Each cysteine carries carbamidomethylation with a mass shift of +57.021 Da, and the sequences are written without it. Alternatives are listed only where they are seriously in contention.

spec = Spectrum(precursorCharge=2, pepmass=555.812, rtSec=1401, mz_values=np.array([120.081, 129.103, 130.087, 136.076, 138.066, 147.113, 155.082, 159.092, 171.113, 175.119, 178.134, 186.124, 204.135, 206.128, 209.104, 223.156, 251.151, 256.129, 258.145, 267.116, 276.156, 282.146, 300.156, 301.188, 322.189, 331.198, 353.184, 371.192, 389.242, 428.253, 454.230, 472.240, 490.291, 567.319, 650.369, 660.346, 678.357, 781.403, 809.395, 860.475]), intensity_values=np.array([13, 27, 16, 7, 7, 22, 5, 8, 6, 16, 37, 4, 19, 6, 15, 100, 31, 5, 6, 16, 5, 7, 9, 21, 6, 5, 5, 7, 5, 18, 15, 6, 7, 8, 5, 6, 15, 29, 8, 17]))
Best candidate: HIPTTATLEK
Estimated probability: 99%
Lower-ranked matches: nothing close
Explained intensity: 46% | Cleavages seen: 5 of 9 | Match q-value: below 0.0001 | From protein: Argininosuccinate synthase (argG, B4F1G8) | Residues: 168-177 | Protein's organism: Proteus mirabilis | Neutral mass: 1109.609 Da | Residues the ladder does not order: H1-I2, P3-A6
Fragment ions: 147.113 -> y1; 276.156 -> y2; 389.242 -> y3; 490.291 -> y4; 860.475 -> y8; 251.151 -> b2; 129.103 -> y1-H2O; 130.087 -> y1-NH3; 258.145 -> y2-H2O; 223.156 -> a2; 282.146 -> int. PTT-H2O; 300.156 -> int. PTT; 371.192 -> int. PTTA; 472.240 -> int. PTTAT

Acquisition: The study's record names Candida albicans and Proteus mirabilis HI4320. The sample: strain: HI4320; medium: KBM cell culture medium; treatment: none (unconditioned medium); time: 5 h. Enzyme: trypsin. Instrument used: Q Exactive HF.